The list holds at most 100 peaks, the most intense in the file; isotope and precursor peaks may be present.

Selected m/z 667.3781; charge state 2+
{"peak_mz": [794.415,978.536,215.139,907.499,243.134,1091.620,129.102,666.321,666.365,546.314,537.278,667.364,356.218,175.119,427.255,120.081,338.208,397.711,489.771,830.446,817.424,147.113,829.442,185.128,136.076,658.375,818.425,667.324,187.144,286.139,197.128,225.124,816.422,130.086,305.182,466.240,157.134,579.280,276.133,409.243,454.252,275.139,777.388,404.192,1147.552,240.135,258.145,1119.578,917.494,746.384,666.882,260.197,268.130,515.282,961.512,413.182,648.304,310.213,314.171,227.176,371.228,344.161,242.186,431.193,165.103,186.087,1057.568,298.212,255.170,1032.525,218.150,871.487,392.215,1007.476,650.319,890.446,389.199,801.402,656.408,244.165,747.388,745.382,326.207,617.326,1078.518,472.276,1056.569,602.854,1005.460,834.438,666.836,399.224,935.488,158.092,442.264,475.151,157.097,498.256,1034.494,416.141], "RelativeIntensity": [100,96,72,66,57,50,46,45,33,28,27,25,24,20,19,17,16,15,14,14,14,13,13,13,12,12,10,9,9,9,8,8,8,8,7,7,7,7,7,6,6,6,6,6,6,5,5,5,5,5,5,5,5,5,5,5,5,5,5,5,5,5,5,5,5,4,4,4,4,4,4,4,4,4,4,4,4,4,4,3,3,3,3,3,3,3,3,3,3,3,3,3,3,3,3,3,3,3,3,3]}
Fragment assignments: 175.119 is y1, 466.240 is y3, 537.278 is y4, 794.415 is y6, 397.711 is y6^2, 907.499 is y7, 454.252 is y7^2, 978.536 is y8, 489.771 is y8^2, 1091.620 is y9, 546.314 is y9^2, 602.854 is y10^2, 243.134 is b2, 356.218 is b3, 427.255 is b4, 158.092 is y1-NH3, 648.304 is y5-H2O, 777.388 is y6-NH3, 389.199 is y6-NH3^2, 961.512 is y8-NH3, 225.124 is b2-H2O, 338.208 is b3-H2O, 409.243 is b4-H2O, 326.207 is b6-NH3^2, 215.139 is a2, 658.375 is prec-H2O^2, 157.134 is IA-CO internal, 185.128 is IA internal, 227.176 is II internal, 240.135 is KE-H2O internal, 242.186 is IK internal, 258.145 is KE internal, 298.212 is IIA internal, 371.228 is IKE internal, 442.264 is AIKE internal, 136.076 is imm. Y
Peptide: EIIAIKEAYQR [near certain, 99%]
Elemental formula: C60H100N16O18
Calculated monoisotopic mass: 1332.7402 Da
Error: +1.1 ppm
Bonds covered: 8 of 10
Protein: Annexin A13 (ANXA13, P27216)
Position in protein: 120-130
Protein's organism: Homo sapiens
Order not fixed by the main ion series: K6-E7, Y9-Q10

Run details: Sample source (organism): Homo sapiens. Experimental condition: clinical group: histologically normal; time: fetal; material: gut; extract: basic reversed-phase peptide fractionation; method: basic reversed-phase fractionation, LTQ Orbitrap Elite; fraction: 05. Cleaved with trypsin. The technique used to fragment the peptides was HCD.